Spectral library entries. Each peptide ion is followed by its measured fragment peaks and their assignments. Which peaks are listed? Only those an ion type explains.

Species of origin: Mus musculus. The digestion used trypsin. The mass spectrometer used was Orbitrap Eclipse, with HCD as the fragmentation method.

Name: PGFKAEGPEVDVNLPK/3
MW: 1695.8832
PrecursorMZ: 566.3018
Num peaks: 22
120.081 32 immonium F
127.086 19 a2
129.102 84 y1-H2O
147.113 23 y1
155.081 26 b2
226.155 18 y2-H2O
244.166 100 y2
325.188 14 NLP internal
329.146 22 DVN internal
457.225 30 b9²⁺
483.271 14 b5-H2O
505.781 12 y9²⁺
564.273 23 b11²⁺
570.360 21 y5
630.323 13 b6
659.350 11 a7
685.388 56 y6
687.349 29 b7
784.458 30 y7
800.421 15 y15²⁺
800.922 16 y15²⁺ 13C
1067.582 11 y10
Probability correct: 0.99